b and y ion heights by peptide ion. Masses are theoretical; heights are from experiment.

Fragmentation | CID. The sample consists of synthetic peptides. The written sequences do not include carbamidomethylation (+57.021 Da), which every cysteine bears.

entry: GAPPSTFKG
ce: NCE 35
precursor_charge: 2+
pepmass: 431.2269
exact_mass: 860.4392
mz: [367.198, 733.388, 636.335, 393.711]
intensity: [1.00, 0.06, 0.02, 0.01]
ion: ["y7 2+", "y7", "y6", "b8 2+"]

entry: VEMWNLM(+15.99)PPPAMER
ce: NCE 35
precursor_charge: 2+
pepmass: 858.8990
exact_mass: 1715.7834
mz: [797.397, 920.400, 944.433, 744.843, 773.365, 1171.560, 1057.517, 1282.596, 435.202, 679.323, 700.345, 546.238, 603.292, 660.281, 1017.453]
intensity: [1.00, 0.45, 0.14, 0.06, 0.06, 0.06, 0.04, 0.04, 0.03, 0.03, 0.03, 0.02, 0.01, 0.01, 0.01]
ion: ["y7", "b7", "y8", "y12 2+", "b6", "y10", "y9", "b11", "y3", "y11 2+", "y6", "b4", "y5", "b5", "b8"]

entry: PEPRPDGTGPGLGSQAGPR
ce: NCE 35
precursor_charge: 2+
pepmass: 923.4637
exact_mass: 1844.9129
mz: [810.416, 1154.591, 692.336, 1366.671, 850.405, 996.522, 683.839, 939.501]
intensity: [1.00, 0.42, 0.24, 0.06, 0.02, 0.02, 0.01, 0.01]
ion: ["y17 2+", "y13", "b6", "y15", "b8", "y11", "y15 2+", "y10"]